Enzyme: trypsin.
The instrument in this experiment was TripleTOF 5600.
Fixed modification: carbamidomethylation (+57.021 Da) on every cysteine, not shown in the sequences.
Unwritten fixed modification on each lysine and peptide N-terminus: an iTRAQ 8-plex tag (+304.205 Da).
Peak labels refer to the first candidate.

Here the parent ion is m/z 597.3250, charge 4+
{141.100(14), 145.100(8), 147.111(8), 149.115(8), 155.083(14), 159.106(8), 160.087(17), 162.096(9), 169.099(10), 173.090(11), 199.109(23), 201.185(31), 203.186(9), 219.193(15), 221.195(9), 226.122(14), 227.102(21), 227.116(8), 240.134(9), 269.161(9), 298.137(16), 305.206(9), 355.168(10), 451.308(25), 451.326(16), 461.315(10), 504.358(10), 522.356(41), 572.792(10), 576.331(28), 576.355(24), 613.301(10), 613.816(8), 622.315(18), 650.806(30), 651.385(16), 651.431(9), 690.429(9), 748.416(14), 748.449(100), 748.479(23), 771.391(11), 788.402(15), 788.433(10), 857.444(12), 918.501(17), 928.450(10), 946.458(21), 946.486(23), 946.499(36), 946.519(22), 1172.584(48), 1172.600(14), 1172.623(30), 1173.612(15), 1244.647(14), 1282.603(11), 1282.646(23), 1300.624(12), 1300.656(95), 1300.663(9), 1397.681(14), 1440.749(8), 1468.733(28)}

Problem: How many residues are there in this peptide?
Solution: Number of residues: 18.

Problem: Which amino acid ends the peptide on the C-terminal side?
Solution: Lysine (K).

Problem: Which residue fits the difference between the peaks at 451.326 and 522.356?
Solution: The difference is 71.030, which corresponds to alanine (A), residue mass 71.037.

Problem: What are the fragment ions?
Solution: 451.326: y1 +K; 522.356: y2 +A; 651.385: y3 +E; 748.449: y4 +P; 857.444: y15++; 461.315: b1 +R; 576.331: b2 +D; 788.433: b4 +PD; 946.486: b6 +SA; 1172.584: b8 +PE; 622.315: b9++ +A; 1300.656: b10 +G; 1397.681: b11 +P; 1468.733: b12 +A; 771.391: b4-NH3; 613.301: b9-H2O++; 1282.646: b10-H2O; 169.099: int(AP); 199.109: int(PE-CO); 227.102: int(PE); 240.134: int(PAA)

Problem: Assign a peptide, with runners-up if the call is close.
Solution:
- RDPDSAPEAGPAAVPEAK (0.99)

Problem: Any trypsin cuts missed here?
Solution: It contains 1, located after R1.